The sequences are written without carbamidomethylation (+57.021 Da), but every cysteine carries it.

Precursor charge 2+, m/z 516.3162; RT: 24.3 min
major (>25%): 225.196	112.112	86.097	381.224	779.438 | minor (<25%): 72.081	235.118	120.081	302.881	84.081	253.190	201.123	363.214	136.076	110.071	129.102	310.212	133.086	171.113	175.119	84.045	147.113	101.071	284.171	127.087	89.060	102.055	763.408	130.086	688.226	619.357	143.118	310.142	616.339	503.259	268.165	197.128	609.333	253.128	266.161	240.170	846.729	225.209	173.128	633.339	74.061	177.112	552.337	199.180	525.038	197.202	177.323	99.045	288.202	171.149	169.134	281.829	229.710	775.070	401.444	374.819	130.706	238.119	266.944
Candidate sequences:
- [Delta:H(2)C(2)]-LIGIEVPHK (85%)
PTMs: an acetaldehyde adduct on the N-terminus
Bond coverage: 7 of 8
Protein: Sarcalumenin (Srl, Q7TQ48)
Measured neutral mass: 1030.618 Da
Order taken from the database: L1-I2
Fragment ions: 225.196 (a2), 112.112 (a1), 86.097 (immonium L/I), 381.224 (y3), 779.438 (y7), 72.081 (immonium V), 235.118 (internal-PH), 84.081 (immonium K-NH3), 253.190 (b2), 363.214 (y3-H2O), 110.071 (immonium H), 129.102 (y1-H2O), 310.212 (b3), 171.113 (internal-IG), 84.045 (immonium E-H2O), 147.113 (y1), 284.171 (y2), 102.055 (immonium E), 130.086 (y1-NH3), 143.118 (internal-IG-CO), 197.128 (internal-VP), 609.333 (y5), 266.161 (y2-H2O), 552.337 (b5), 169.134 (internal-VP-CO)

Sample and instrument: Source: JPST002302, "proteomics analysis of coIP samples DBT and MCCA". Sample: Mus musculus. Conditions of this sample: treatment: IgG control pull-down. The digesting enzyme was trypsin. Acquisition details: instrument Q Exactive, fragmentation HCD.